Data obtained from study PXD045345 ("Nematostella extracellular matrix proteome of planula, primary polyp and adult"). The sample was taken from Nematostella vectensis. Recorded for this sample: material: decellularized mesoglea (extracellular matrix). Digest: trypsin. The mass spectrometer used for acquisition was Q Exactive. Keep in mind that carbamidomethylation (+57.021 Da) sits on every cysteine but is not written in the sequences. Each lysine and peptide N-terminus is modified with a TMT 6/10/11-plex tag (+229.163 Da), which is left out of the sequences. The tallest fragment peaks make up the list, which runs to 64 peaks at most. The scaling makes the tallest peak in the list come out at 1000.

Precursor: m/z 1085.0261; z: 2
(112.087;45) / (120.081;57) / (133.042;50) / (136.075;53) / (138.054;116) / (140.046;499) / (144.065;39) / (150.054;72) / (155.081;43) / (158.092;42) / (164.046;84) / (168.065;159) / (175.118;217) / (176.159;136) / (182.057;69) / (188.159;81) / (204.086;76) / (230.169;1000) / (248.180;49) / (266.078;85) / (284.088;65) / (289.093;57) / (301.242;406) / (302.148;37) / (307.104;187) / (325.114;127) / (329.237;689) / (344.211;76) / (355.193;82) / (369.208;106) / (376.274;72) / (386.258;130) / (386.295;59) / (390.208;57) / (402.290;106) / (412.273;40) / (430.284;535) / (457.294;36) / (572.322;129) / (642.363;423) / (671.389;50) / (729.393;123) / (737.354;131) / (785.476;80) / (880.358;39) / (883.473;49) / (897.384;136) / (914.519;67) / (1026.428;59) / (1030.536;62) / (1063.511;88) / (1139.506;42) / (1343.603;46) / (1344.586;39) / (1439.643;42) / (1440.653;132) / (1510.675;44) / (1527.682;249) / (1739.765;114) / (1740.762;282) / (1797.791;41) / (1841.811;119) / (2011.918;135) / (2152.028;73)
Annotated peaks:
  175.118 y1
  390.208 y3
  737.354 y6
  897.384 y7
  1026.428 y8
  1139.506 y9
  1343.603 y11
  1440.653 y12
  1527.682 y13
  1739.765 y15
  329.237 b1
  430.284 b2
  642.363 b4
  729.393 b5
  883.473 b7
  1030.536 b8
  158.092 y1-17
  880.358 y7-17
  412.273 b2-18
  301.242 a1
  402.290 a2
  155.081 int(PG)
  302.148 int(PGF)
  112.087 imm R-17
  120.081 imm F
  133.042 imm C(cam)
  136.075 imm Y
  230.169 whole tag
Proposed sequence: VTPDSPGFIECPSYSQR
Conf.: 0.99
Modified residues: only the fixed ones | Molecular formula: C92[13C]4H146N23[15N]O31S | Calculated monoisotopic mass: 2168.0411 Da | Mass error: -1.6 ppm | Explained intensity: 58% | Measured neutral mass: 2168.038 Da | Order not shown by the fragments: P3-D4, P12-Y14, S15-Q16